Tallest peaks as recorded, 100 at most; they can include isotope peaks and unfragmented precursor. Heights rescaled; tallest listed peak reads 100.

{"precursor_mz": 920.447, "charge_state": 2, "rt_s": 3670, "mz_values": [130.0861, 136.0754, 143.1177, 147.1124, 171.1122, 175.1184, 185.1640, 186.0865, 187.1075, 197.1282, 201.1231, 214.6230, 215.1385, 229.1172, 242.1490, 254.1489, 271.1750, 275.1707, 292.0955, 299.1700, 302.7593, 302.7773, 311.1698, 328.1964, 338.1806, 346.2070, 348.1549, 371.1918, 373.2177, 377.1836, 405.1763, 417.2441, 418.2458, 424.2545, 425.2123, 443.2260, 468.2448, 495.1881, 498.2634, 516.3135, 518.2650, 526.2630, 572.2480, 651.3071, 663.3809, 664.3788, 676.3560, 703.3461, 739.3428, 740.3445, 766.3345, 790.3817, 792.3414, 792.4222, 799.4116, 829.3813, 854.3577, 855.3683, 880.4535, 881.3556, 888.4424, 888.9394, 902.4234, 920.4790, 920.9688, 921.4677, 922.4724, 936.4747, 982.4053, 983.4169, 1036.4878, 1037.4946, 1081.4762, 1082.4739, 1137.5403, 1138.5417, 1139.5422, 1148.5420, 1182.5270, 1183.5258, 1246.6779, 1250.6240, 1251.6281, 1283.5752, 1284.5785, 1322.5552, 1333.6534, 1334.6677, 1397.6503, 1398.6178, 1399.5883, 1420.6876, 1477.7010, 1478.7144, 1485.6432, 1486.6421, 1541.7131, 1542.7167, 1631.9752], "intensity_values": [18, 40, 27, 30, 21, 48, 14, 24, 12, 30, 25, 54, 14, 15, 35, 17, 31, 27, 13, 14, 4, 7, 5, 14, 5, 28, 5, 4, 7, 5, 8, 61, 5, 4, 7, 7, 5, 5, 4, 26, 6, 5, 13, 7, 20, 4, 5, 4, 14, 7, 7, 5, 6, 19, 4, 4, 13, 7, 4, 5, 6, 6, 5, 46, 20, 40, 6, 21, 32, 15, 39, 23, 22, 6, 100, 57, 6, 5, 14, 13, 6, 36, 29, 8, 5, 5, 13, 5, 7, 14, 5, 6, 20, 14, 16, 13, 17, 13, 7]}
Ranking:
  GAGLGSM[Oxidation]ITDEEFVAAGAK | 0.99
Modified residues: oxidation on M7
Calculated mass: 1838.8720 Da
Bond coverage: 13 of 18
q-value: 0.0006
Fragment annotation: y1-NH3 (130.0861); internal GL-CO (143.1177); y1 (147.1124); internal GL (171.1122); b3 (186.0865); internal IT-H2O (197.1282); y2-NH3 (201.1231); internal IT (215.1385); internal AGL (242.1490); a4 (271.1750); y3 (275.1707); internal GSM[Oxidation] (292.0955); b4 (299.1700); y4-H2O (328.1964); b5-H2O (338.1806); y4 (346.2070); internal SM[Oxidation]I (348.1549); internal LGSM[Oxidation] (405.1763); y5 (417.2441); y5 13C (418.2458); b6-H2O (425.2123); b6 (443.2260); y6 (516.3135); b7-CH4SO (526.2630); b7-H2O (572.2480); y7 (663.3809); y7 13C (664.3788); b8 (703.3461); y8 (792.4222); parent-CH4SO++ (888.4424); parent-CH4SO++ 13C (888.9394); y10 (1036.4878); y10 13C (1037.4946); y11 (1137.5403); y11 13C (1138.5417); y11 13C2 (1139.5422); y12 (1250.6240); y12 13C (1251.6281); y13-CH4SO (1333.6534); y13-CH4SO 13C (1334.6677); y13 (1397.6503); y14-CH4SO (1420.6876); y15 (1541.7131); y15 13C (1542.7167)

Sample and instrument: Proteins were cut into peptides with trypsin. Spectra were acquired on Q Exactive.